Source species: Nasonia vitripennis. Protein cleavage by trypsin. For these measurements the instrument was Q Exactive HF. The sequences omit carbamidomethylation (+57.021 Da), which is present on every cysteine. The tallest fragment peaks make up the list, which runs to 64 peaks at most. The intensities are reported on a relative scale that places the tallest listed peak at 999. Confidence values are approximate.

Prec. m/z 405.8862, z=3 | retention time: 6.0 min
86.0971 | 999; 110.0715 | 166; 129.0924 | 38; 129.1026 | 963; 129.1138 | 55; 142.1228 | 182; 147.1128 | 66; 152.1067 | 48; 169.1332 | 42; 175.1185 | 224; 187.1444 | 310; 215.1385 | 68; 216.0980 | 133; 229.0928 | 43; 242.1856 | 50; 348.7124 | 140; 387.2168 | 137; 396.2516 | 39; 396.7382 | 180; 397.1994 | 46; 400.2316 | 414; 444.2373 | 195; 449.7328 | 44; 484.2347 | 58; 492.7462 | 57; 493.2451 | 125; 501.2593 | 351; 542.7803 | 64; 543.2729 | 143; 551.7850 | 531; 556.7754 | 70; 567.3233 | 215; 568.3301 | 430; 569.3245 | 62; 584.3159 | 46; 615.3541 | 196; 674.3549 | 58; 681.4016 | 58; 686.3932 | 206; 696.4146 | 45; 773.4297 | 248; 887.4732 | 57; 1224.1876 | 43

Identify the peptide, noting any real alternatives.
- LTNNSASKPQR	0.99

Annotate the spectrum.
86.0971 = L/I immonium, 129.1138 = R immonium, 175.1185 = y1, 187.1444 = a2, 215.1385 = b2, 216.0980 = internal TN, 229.0928 = internal NN, 387.2168 = y7++, 400.2316 = y3, 444.2373 = y8++, 492.7462 = y9-NH3++, 501.2593 = y9++, 542.7803 = y10-H2O++, 543.2729 = y10-NH3++, 551.7850 = y10++, 615.3541 = y5, 686.3932 = y6, 773.4297 = y7, 887.4732 = y8